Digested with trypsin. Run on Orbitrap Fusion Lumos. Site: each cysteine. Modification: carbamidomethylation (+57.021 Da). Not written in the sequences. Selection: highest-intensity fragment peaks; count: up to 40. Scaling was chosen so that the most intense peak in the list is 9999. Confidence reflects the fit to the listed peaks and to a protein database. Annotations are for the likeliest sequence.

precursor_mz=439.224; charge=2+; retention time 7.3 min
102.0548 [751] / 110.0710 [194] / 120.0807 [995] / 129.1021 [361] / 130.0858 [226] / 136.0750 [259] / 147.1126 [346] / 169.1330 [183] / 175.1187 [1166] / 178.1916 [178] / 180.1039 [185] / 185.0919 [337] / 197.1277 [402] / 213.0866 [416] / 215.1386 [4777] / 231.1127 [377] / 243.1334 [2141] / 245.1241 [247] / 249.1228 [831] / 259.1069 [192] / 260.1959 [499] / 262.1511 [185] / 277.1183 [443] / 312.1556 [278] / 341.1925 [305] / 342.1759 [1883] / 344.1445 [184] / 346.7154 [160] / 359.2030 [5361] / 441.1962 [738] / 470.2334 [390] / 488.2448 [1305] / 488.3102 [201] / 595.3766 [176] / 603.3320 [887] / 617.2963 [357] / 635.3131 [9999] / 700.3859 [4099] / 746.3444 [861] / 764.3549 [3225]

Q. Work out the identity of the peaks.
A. 175.1187 (y1), 262.1511 (y2), 359.2030 (y3), 488.2448 (y4), 635.3131 (y5), 764.3549 (y6), 243.1334 (b2), 245.1241 (y2-NH3), 341.1925 (y3-H2O), 342.1759 (y3-NH3), 470.2334 (y4-H2O), 746.3444 (y6-H2O), 215.1386 (a2), 185.0919 (int PS), 249.1228 (int EF-CO), 259.1069 (int EF-H2O), 277.1183 (int EF), 102.0548 (E immonium), 120.0807 (F immonium)

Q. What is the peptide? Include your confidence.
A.
#1 LEFEPSR	0.99

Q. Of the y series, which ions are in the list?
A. y1, y2, y3, y4, y5 and y6.

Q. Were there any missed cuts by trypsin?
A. None.

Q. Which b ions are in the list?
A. b2.